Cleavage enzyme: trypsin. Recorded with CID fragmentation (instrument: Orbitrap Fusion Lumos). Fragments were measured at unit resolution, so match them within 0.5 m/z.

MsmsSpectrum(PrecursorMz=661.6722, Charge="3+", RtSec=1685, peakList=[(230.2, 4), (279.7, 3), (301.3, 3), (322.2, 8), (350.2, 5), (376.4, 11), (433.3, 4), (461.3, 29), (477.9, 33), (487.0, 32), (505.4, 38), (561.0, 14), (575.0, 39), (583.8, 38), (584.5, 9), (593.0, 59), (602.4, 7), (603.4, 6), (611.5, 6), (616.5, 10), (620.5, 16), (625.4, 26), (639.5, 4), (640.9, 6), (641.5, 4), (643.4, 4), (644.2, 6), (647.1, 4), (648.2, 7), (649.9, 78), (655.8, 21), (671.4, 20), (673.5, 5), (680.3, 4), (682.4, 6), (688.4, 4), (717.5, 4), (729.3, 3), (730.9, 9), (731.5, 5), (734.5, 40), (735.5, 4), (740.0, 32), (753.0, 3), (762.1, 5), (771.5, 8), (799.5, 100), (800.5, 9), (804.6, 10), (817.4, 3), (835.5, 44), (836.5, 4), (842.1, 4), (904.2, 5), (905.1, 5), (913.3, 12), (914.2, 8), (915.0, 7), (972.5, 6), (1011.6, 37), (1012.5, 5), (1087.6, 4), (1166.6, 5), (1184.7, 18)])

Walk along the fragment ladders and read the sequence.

For the precursor at m/z 661.6722 in charge state 3+, the neutral mass is 1981.995 Da.

The y ions, taken from the C-terminus, build up from water plus a proton (19.018):
y1 376.4: +357.4 = K(+229.16)
y2 505.4: +129.0 = E
y3 620.5: +115.1 = D
y4 734.5: +114.0 = N
y5 835.5: +101.0 = T
y6 972.5: +137.0 = H
y7 1087.6: +115.1 = D
y8 1184.7: +97.1 = P
From the last y ion to the whole peptide (MH+): 798.3 = a stretch that the mass alone does not identify

b series (read from the N-terminus; start 1.007, a proton):
b1 301.3: +300.3 = A with the terminal +229.16
b2 461.3: +160.0 = C(+57.02)
b4 671.4: +210.1 = a gap (could be L/I + P, in either order)
b5 799.5: +128.1 = Q
b7 1011.6: +212.1 = a gap (could be D + P, or L/I + V, in either order)

What the steps support is [TMT6plex]-AC[Carbamidomethyl][210.1]QPDHTNDEK[TMT6plex]; they leave the rest open.

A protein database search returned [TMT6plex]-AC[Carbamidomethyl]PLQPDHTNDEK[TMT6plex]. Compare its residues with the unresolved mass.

Gap 210.1 -> PL (210.137)
Calculated mass 1981.993 Da; observed 1981.995 Da.

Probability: 0.99
Fragment matches: b5+ 799.5, y8++ 593.0, y5+ 835.5, y4+ 734.5, b8++ 575.0, y2+ 505.4, y8-H2O++ 583.8, b7+ 1011.6, y6-H2O++ 477.9, b11++ 740.0, y6++ 487.0, b2+ 461.3, b9++ 625.4, parent-H2O+++ 655.8, b4+ 671.4, y8+ 1184.7, y3+ 620.5, y1+ 376.4, b9-H2O++ 616.5, b12++ 804.6, b11-H2O++ 730.9, b5+ iso1 800.5, a5+ 771.5, y3-H2O+ 602.4, b10++ 682.4, y6+ 972.5, y11++ 762.1, b7+ iso1 1012.5, b10-H2O++ 673.5, y8-H2O+ 1166.6, y5+ iso1 836.5, a4+ 643.4, a2+ 433.3, y4+ iso1 735.5, y12++ 842.1, y4-NH3+ 717.5, y7+ 1087.6, b1+ 301.3, y5-H2O+ 817.4, y11-H2O++ 753.0